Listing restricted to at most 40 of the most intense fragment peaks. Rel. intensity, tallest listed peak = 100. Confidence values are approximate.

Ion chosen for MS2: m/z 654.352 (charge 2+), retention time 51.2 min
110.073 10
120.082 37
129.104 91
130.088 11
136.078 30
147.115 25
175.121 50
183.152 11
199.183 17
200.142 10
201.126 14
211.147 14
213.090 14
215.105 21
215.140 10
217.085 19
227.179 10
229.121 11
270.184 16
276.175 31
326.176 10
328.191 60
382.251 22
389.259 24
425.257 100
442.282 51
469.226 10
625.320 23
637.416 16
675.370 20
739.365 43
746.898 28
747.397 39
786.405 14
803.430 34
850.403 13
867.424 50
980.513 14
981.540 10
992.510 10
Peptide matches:
- VDLLQNGVM(ox)FR, secure, 99%
Modified residues: oxidation on M9
Formula: C57H94N16O17S
Calculated mass: 1306.6704 Da
Backbone bonds with an ion: 7 of 10
Protein: DNA topoisomerase 1 (topA, A0AAW9K402)
Protein positions: 394-404
Precursor neutral mass: 1306.689 Da
Ions assigned: 328.19: b3, 867.42: y7, 175.12: y1, 739.37: y6, 120.08: imm F, 803.43: y7-CH4SO, 625.32: y5, 215.11: b2, 675.37: y6-CH4SO, 980.51: y8, 850.40: y7-NH3, 469.23: y3

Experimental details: Recorded for this sample: material: bacterial cells; medium: meat simulation medium; time: exponential growth phase. The digestion used trypsin. The mass spectrometer used was Q Exactive HF-X, with HCD as the fragmentation method.